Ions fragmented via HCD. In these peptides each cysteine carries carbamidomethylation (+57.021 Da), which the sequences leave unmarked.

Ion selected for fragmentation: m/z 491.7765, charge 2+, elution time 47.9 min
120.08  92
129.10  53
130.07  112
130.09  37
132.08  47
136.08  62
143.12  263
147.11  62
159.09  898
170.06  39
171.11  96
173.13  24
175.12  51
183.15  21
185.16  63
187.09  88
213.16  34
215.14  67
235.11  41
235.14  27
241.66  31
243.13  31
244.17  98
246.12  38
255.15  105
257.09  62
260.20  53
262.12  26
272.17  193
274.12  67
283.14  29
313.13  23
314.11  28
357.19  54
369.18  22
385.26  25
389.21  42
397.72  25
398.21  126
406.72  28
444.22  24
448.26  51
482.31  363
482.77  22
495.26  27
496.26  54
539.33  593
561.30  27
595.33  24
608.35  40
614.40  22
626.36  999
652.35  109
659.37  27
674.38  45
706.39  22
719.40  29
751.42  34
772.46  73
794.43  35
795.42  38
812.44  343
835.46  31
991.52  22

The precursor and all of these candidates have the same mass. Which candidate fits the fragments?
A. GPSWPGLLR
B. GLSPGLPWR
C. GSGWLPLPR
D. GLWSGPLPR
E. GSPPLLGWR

D - GLWSGPLPR. Matches among the b and y ions: 1 for A, 4 for B, 5 for C, 12 for D and 1 for E.

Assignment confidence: 99%
Assigned peaks:
mz,ion
626.36,y6
159.09,immonium W
539.33,y5
482.31,y4
812.44,y7
143.12,a2
272.17,y2
398.21,y7-NH3^2+
255.15,y2-NH3
171.11,b2
274.12,int(WS)
357.19,b3
175.12,y1
608.35,y6-H2O
246.12,int(WS-CO)
795.42,y7-NH3
794.43,y7-H2O
241.66,y4^2+
406.72,y7^2+
397.72,y7-H2O^2+
385.26,y3
444.22,b4
482.77,p-H2O^2+